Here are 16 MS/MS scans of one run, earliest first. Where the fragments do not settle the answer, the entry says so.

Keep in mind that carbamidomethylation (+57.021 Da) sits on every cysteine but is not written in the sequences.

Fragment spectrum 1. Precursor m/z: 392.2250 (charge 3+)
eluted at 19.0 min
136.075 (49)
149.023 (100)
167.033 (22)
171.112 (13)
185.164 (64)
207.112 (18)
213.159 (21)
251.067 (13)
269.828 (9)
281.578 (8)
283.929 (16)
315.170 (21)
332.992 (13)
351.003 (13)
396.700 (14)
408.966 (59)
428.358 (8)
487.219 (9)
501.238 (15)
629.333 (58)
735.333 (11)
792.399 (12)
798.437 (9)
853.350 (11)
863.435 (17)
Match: VLVAYPDRNK
P(correct): 0.90
Ion assignments:
| m/z | ion |
|---|---|
| 629.333 | y5 |
| 315.170 | y5(2+) |
| 792.399 | y6 |
| 396.700 | y6(2+) |
| 863.435 | y7 |
| 213.159 | b2 |
| 185.164 | a2 |
| 171.112 | internal-VA |
| 136.075 | imm(Y) |

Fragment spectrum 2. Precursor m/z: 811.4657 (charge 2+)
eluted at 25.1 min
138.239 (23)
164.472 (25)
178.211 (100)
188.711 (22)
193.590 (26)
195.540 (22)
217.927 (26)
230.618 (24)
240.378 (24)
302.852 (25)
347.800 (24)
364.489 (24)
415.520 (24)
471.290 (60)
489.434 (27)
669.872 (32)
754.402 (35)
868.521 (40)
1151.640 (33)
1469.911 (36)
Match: AVISGAQKLPADGPAVK
P(correct): 0.60
Ion assignments:
| m/z | ion |
|---|---|
| 471.290 | y5 |
| 754.402 | y8 |
| 669.872 | y14(2+) |
| 868.521 | b9 |
| 1151.640 | b12 |

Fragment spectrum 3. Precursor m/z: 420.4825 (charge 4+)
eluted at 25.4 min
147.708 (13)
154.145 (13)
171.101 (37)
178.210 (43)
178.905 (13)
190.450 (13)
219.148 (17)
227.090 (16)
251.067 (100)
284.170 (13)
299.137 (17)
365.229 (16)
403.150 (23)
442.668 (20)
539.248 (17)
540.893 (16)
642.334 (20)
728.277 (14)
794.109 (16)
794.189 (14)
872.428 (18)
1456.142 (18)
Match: KHVPVFVTEAMVGHK
P(correct): 0.90
Ion assignments:
| m/z | ion |
|---|---|
| 284.170 | y2 |
| 171.101 | y3(2+) |
| 642.334 | y6 |
| 872.428 | y8 |
| 365.229 | b3 |

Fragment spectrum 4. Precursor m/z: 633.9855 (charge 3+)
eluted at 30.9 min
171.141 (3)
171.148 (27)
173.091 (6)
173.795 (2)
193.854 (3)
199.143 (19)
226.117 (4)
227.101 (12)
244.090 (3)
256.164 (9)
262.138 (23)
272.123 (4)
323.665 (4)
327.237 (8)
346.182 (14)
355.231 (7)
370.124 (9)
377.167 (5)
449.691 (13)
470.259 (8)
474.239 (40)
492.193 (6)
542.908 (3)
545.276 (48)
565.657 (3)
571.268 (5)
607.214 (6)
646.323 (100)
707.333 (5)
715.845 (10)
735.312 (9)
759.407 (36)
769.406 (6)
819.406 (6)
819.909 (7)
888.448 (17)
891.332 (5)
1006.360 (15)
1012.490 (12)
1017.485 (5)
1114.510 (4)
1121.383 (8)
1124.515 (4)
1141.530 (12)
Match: VVGVDPTTNEEITAQNGR
P(correct): 0.99
Ion assignments:
| m/z | ion |
|---|---|
| 346.182 | y3 |
| 474.239 | y4 |
| 545.276 | y5 |
| 646.323 | y6 |
| 323.665 | y6(2+) |
| 759.407 | y7 |
| 888.448 | y8 |
| 1017.485 | y9 |
| 715.845 | y13(2+) |
| 199.143 | b2 |
| 256.164 | b3 |
| 355.231 | b4 |
| 470.259 | b5 |
| 769.406 | b8 |
| 1012.490 | b10 |
| 1141.530 | b11 |
| 1114.510 | y10-NH3 |
| 707.333 | y13-NH3(2+) |
| 1124.515 | b11-NH3 |
| 171.148 | a2 |
| 327.237 | a4 |
| 173.091 | internal-TA |
| 244.090 | internal-NE |
| 272.123 | internal-GVD |

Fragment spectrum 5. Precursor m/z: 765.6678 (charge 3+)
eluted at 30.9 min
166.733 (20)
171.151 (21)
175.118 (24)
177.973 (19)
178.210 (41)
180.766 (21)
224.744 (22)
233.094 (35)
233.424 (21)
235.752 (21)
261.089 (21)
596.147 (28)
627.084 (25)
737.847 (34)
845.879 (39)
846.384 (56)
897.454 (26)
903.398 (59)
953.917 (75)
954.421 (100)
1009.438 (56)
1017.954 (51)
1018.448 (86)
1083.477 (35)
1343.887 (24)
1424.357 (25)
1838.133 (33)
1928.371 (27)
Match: MEQTDSEQMKERYEGFMR
P(correct): 0.90
Ion assignments:
| m/z | ion |
|---|---|
| 175.118 | y1 |
| 737.847 | y11(2+) |
| 845.879 | y13(2+) |
| 903.398 | y14(2+) |
| 953.917 | y15(2+) |
| 1017.954 | y16(2+) |
| 261.089 | b2 |
| 1009.438 | y16-NH3(2+) |
| 233.094 | a2 |
| 846.384 | y13(2+) iso1 |
| 954.421 | y15(2+) iso1 |
| 1018.448 | y16(2+) iso1 |

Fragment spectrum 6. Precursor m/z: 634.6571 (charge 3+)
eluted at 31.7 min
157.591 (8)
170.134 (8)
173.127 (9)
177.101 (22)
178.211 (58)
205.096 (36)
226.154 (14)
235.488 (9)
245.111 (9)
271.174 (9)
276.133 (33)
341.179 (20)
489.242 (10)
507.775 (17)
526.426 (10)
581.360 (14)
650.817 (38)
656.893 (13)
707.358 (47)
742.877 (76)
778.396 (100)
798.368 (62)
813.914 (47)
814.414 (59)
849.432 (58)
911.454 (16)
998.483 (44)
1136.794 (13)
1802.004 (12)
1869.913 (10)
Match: GFAAAAINGDINQAQRER
P(correct): 0.90
Ion assignments:
| m/z | ion |
|---|---|
| 507.775 | y8(2+) |
| 650.817 | y11(2+) |
| 707.358 | y12(2+) |
| 742.877 | y13(2+) |
| 778.396 | y14(2+) |
| 813.914 | y15(2+) |
| 849.432 | y16(2+) |
| 205.096 | b2 |
| 276.133 | b3 |
| 489.242 | b6 |
| 177.101 | a2 |
| 814.414 | y15(2+) iso1 |

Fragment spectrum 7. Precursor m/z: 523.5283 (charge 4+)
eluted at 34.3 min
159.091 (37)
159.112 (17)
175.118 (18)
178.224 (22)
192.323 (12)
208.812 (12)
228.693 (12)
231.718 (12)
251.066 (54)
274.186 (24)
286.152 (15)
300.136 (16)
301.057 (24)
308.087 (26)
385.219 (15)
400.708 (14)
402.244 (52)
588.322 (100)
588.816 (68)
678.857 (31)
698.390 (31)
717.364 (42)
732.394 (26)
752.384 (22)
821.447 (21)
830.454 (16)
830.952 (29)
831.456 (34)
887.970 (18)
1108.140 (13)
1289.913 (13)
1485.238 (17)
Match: MSVNPVHRIAAPTEWQVR
P(correct): 0.90
Ion assignments:
| m/z | ion |
|---|---|
| 175.118 | y1 |
| 274.186 | y2 |
| 402.244 | y3 |
| 588.322 | y4 |
| 717.364 | y5 |
| 732.394 | y12(2+) |
| 830.454 | y14(2+) |
| 588.816 | b11(2+) |
| 752.384 | b14(2+) |
| 385.219 | y3-NH3 |
| 286.152 | y4-NH3(2+) |
| 400.708 | y6-H2O(2+) |
| 821.447 | y14-H2O(2+) |
| 300.136 | b3-H2O |
| 678.857 | b13-H2O(2+) |
| 159.091 | imm(W) |
| 830.952 | y14(2+) iso1 |
| 831.456 | y14(2+) iso2 |

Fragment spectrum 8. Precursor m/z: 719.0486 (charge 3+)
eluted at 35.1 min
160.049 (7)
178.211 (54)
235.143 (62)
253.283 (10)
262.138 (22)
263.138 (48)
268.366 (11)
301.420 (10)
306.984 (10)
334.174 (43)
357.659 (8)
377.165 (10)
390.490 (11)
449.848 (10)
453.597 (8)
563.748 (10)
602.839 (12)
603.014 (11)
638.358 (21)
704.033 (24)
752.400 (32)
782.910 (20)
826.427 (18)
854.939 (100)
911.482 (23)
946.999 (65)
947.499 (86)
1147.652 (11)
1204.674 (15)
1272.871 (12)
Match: YVALGSSMAAGPGIKPSAPGAPR
P(correct): 0.90
Ion assignments:
| m/z | ion |
|---|---|
| 752.400 | y8 |
| 1147.652 | y12 |
| 1204.674 | y13 |
| 602.839 | y13(2+) |
| 638.358 | y14(2+) |
| 782.910 | y17(2+) |
| 826.427 | y18(2+) |
| 854.939 | y19(2+) |
| 911.482 | y20(2+) |
| 946.999 | y21(2+) |
| 263.138 | b2 |
| 334.174 | b3 |
| 235.143 | a2 |
| 947.499 | y21(2+) iso1 |

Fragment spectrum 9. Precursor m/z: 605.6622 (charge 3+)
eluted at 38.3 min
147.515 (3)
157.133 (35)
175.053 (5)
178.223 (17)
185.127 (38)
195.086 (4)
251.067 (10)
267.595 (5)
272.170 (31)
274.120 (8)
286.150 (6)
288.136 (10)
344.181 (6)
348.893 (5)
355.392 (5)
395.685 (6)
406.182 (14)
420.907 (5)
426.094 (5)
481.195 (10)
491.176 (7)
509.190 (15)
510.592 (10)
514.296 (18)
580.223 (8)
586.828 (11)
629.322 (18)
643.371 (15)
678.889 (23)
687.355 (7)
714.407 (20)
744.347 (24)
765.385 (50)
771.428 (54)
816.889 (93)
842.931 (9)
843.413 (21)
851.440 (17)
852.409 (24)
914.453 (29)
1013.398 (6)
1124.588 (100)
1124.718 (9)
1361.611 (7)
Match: ICNAALSTPQAIMLRR
P(correct): 0.90
Ion assignments:
| m/z | ion |
|---|---|
| 586.828 | y10(2+) |
| 643.371 | y11(2+) |
| 678.889 | y12(2+) |
| 714.407 | y13(2+) |
| 771.428 | y14(2+) |
| 851.440 | y15(2+) |
| 274.120 | b2 |
| 842.931 | y15-NH3(2+) |

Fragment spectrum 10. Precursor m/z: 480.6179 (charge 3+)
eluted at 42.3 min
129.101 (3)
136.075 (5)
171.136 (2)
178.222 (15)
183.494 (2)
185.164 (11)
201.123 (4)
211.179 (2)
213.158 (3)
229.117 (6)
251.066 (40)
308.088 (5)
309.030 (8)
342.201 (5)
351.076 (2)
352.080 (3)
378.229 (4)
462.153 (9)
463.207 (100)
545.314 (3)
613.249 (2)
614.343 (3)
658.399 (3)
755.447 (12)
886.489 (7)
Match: VIDLIMPIGKGQR
P(correct): 0.90
Ion assignments:
| m/z | ion |
|---|---|
| 545.314 | y5 |
| 658.399 | y6 |
| 755.447 | y7 |
| 378.229 | y7(2+) |
| 886.489 | y8 |
| 614.343 | y11(2+) |
| 213.158 | b2 |
| 185.164 | a2 |

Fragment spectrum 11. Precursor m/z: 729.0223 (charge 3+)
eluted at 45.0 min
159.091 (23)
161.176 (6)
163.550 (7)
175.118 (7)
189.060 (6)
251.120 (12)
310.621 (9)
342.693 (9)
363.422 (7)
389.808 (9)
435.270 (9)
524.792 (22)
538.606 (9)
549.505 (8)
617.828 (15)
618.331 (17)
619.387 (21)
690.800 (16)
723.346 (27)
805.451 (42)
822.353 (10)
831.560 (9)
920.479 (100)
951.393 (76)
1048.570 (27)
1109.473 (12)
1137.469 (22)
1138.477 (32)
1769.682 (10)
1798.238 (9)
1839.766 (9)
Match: MFDRQSGEWKDGEALFLR
P(correct): 0.90
Ion assignments:
| m/z | ion |
|---|---|
| 175.118 | y1 |
| 435.270 | y3 |
| 619.387 | y5 |
| 805.451 | y7 |
| 920.479 | y8 |
| 1048.570 | y9 |
| 524.792 | y9(2+) |
| 617.828 | y10(2+) |
| 822.353 | b7 |
| 951.393 | b8 |
| 1137.469 | b9 |
| 690.800 | b11(2+) |
| 251.120 | a2 |
| 1109.473 | a9 |
| 723.346 | parent-NH3(3+) |
| 159.091 | imm(W) |
| 618.331 | y10(2+) iso1 |

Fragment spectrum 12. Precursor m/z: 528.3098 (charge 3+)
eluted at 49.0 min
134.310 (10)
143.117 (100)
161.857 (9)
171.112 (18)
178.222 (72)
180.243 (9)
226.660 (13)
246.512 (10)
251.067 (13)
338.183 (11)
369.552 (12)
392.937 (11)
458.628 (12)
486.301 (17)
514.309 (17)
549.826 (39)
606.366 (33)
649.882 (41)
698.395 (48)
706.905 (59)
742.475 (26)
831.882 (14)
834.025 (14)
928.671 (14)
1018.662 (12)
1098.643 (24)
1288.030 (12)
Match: GLNSLADAVKVTLGPK
P(correct): 0.90
Ion assignments:
| m/z | ion |
|---|---|
| 742.475 | y7 |
| 514.309 | y10(2+) |
| 1098.643 | y11 |
| 549.826 | y11(2+) |
| 606.366 | y12(2+) |
| 649.882 | y13(2+) |
| 706.905 | y14(2+) |
| 171.112 | b2 |
| 698.395 | y14-NH3(2+) |
| 143.117 | a2 |

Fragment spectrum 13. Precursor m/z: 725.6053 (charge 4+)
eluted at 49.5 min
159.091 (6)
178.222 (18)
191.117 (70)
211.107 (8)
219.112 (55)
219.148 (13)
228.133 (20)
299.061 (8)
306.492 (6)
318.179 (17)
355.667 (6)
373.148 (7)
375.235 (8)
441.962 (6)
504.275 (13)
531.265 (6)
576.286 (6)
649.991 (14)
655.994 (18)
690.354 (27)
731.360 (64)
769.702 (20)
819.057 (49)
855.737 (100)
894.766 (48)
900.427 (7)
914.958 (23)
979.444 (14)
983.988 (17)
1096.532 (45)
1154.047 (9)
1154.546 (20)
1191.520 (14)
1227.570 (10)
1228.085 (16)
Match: AFVQFDPEHTVARPLPDSSDWEVTR
P(correct): 0.99
Ion assignments:
| m/z | ion |
|---|---|
| 375.235 | y3 |
| 504.275 | y4 |
| 690.354 | y5 |
| 979.444 | y8 |
| 1191.520 | y10 |
| 914.958 | y16(2+) |
| 655.994 | y17(3+) |
| 1096.532 | y19(2+) |
| 731.360 | y19(3+) |
| 1154.047 | y20(2+) |
| 769.702 | y20(3+) |
| 219.112 | b2 |
| 318.179 | b3 |
| 191.117 | a2 |
| 228.133 | internal-VQ |
| 159.091 | imm(W) |
| 1154.546 | y20(2+) iso1 |

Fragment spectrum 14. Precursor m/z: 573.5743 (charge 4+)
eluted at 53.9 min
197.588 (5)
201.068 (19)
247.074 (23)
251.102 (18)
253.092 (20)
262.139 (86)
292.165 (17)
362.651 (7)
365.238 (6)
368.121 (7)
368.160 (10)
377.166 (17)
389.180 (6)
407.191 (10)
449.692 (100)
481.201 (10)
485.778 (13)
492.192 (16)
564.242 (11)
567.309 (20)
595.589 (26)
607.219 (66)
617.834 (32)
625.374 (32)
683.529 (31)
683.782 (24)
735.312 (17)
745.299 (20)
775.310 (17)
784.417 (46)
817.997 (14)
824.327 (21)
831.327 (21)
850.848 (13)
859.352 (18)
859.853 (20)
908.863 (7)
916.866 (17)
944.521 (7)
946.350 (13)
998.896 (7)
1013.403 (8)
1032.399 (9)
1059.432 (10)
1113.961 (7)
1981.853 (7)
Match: RIGAVGAVGYLTYLAGNAVRNR
P(correct): 0.90
Ion assignments:
| m/z | ion |
|---|---|
| 485.778 | y9(2+) |
| 567.309 | y10(2+) |
| 617.834 | y11(2+) |
| 784.417 | y14(2+) |
| 625.374 | b7 |
| 944.521 | b10 |

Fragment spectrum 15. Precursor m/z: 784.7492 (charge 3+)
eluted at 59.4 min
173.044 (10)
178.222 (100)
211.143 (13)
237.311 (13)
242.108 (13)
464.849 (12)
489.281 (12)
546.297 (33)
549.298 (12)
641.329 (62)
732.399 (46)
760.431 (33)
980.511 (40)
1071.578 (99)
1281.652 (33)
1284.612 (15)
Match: SRFVIEPLEPGFGYTLGNSLR
P(correct): 0.90
Ion assignments:
| m/z | ion |
|---|---|
| 546.297 | y5 |
| 760.431 | y7 |
| 980.511 | y9 |
| 1281.652 | y12 |
| 641.329 | y12(2+) |
| 732.399 | b6 |
| 1071.578 | b9 |
| 211.143 | internal-PL |

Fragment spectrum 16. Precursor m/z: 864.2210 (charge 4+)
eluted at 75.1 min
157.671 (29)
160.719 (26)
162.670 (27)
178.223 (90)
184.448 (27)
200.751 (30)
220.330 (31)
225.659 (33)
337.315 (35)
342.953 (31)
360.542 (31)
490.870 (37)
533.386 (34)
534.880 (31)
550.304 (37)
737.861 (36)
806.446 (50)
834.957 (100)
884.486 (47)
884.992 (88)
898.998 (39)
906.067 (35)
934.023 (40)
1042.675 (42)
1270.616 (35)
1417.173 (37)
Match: AAALDRLASDEFDVLVVGGGVVGAGAALDAATRGLR
P(correct): 0.60
Ion assignments:
| m/z | ion |
|---|---|
| 806.446 | y18(2+) |
| 834.957 | y19(2+) |
| 884.486 | y20(2+) |
| 934.023 | y21(2+) |
| 737.861 | b14(2+) |
| 884.992 | y20(2+) iso1 |

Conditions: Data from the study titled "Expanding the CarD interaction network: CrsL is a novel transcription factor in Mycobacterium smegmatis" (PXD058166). Taxon: Mycolicibacterium smegmatis. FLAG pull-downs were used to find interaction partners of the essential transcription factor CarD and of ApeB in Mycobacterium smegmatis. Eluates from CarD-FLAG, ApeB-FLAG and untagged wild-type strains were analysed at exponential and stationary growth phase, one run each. Experimental condition: material: cells; genotype: wild type (untagged); time: exponential phase (6 h); medium: Middlebrook 7H9 with 0.2% glycerol and 0.05% Tween 80; extract: anti-FLAG immunoprecipitation eluate. Proteins were subjected to digestion with trypsin. The spectra come from Orbitrap Fusion Lumos, and fragmentation was by HCD.